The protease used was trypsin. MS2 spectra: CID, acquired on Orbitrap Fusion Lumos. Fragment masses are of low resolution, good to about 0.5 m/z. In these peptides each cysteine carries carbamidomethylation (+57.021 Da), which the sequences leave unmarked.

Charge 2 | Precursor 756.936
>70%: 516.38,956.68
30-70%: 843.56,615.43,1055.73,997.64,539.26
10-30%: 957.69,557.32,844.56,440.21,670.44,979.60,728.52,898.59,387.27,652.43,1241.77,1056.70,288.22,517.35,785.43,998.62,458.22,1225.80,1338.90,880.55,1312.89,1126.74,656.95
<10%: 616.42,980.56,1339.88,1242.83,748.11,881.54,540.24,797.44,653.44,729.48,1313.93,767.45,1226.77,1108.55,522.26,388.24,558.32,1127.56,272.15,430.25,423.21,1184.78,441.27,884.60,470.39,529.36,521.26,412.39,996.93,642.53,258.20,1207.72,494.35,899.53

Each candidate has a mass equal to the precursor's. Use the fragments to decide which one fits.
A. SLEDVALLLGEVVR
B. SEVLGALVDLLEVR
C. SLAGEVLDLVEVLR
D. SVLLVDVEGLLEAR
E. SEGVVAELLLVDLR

Which one? C, SLAGEVLDLVEVLR. Count the b and y ions that match: 7 for A, 8 for B, 22 for C, 1 for D and 8 for E.

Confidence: high, 99%
Assigned peaks:
288.22 → y2
387.27 → y3
516.38 → y4
615.43 → y5
728.52 → y6
843.56 → y7
956.68 → y8
1055.73 → y9
1184.78 → y10
1241.77 → y11
1312.89 → y12
656.95 → y12^2
272.15 → b3
458.22 → b5
557.32 → b6
670.44 → b7
785.43 → b8
898.59 → b9
997.64 → b10
1126.74 → b11
1225.80 → b12
1338.90 → b13
440.21 → b5-18
539.26 → b6-18
652.43 → b7-18
767.45 → b8-18
880.55 → b9-18
979.60 → b10-18
1207.72 → b12-18
430.25 → a5
529.36 → a6
642.53 → a7
748.11 → precursor-18^2
388.24 → y3 iso1
517.35 → y4 iso1
540.24 → b6-18 iso1
558.32 → b6 iso1
616.42 → y5 iso1
729.48 → y6 iso1
844.56 → y7 iso1
899.53 → b9 iso1
957.69 → y8 iso1
980.56 → b10-18 iso1
998.62 → b10 iso1
1056.70 → y9 iso1
1127.56 → b11 iso1
1226.77 → b12 iso1
1242.83 → y11 iso1
1313.93 → y12 iso1
1339.88 → b13 iso1